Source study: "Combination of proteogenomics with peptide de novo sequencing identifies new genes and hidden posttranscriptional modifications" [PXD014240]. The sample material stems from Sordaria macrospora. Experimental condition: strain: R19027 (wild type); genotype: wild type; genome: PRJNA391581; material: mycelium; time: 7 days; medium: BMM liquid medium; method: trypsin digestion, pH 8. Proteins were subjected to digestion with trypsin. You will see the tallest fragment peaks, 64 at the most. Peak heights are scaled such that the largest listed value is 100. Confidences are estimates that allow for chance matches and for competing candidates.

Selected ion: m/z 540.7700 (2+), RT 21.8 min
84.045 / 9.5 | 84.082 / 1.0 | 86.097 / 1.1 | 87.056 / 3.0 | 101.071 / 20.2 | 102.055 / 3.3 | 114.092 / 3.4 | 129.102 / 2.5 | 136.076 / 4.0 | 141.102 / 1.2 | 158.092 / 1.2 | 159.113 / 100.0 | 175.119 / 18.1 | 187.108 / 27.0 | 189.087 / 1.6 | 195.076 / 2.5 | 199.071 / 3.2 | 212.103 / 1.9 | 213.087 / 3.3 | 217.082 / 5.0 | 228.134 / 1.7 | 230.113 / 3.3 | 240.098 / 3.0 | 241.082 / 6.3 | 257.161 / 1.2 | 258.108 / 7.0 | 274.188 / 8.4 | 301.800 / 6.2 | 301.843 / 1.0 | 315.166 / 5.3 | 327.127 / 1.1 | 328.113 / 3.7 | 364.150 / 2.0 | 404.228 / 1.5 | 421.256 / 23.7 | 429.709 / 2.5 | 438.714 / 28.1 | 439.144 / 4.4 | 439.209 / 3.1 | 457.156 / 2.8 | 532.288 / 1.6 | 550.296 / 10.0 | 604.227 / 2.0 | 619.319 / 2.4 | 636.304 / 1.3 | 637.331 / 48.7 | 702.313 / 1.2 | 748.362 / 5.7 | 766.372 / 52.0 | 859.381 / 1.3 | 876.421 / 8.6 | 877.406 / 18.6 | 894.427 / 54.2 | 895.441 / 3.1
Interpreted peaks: {"a2": 159.113, "y7": 894.427, "y6": 766.372, "y5": 637.331, "y7-H2O++": 438.714, "b2": 187.108, "y3": 421.256, "imm Q": 101.071, "y7-NH3": 877.406, "y1": 175.119, "y4": 550.296, "imm E-H2O": 84.045, "y7-H2O": 876.421, "y2": 274.188, "QE internal": 258.108, "y6-H2O": 748.362, "b3": 315.166, "ES internal": 217.082, "QE-CO internal": 230.113, "imm E": 102.055, "ES-H2O internal": 199.071, "y7-NH3++": 439.209, "QE-H2O internal": 240.098, "y5-H2O": 619.319, "SEF internal": 364.150, "VQ internal": 228.134, "y4-H2O": 532.288, "ES-CO internal": 189.087, "y3-NH3": 404.228, "y1-NH3": 158.092, "y2-NH3": 257.161}
First choice: SVQESEFVR
Estimated confidence: 0.99
Mods: none
Calculated mass: 1079.5247 Da
Intensity explained: 89%
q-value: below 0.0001
Organism: Sordaria macrospora
Measured neutral mass: 1079.525 Da
Order not fixed by the main ion series: S1-V2